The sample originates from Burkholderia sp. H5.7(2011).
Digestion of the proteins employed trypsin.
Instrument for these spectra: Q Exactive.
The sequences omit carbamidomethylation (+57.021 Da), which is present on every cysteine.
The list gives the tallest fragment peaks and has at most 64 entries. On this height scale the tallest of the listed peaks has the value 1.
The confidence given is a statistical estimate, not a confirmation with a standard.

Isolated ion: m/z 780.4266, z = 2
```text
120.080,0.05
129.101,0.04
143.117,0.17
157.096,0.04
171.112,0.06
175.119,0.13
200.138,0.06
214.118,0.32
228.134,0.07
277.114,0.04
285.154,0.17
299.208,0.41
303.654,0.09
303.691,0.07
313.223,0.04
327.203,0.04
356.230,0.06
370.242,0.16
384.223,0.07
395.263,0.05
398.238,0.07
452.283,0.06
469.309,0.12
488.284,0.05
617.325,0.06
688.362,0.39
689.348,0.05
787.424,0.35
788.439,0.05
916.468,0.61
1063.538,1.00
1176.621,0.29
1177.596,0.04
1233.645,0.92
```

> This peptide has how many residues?
15 residues long.

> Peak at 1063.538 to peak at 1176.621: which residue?
The residue mass of leucine or isoleucine (L/I) is 113.084, which matches the gap of 113.083.

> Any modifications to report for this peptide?
No, nothing to report.

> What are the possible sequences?
#1 VGGIGLFEVAEEAIR	99%

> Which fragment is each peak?
120.080 immonium F; 129.101 a2; 143.117 int. GI-CO; 157.096 b2; 171.112 int. GI; 175.119 y1; 214.118 b3; 228.134 int. GGI; 285.154 int. GGIG; 299.208 a4; 327.203 b4; 356.230 a5; 384.223 b5; 488.284 y4; 617.325 y5; 688.362 y6; 787.424 y7; 916.468 y8; 1063.538 y9; 1176.621 y10; 1233.645 y11

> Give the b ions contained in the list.
b2, b3, b4 and b5.

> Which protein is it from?
Glutamate synthase [NADPH] large chain (JAO13_33755, A0A8I1ATF8, Burkholderia cepacia), residues 782 to 796 (not unique: other genes encoding it, 20).

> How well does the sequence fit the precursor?
From the calculated m/z, 780.4250, an error of +2.0 ppm follows.

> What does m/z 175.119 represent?
Ion: y1. m/z: 175.119. Corresponds to the last residue (R), charge 1+.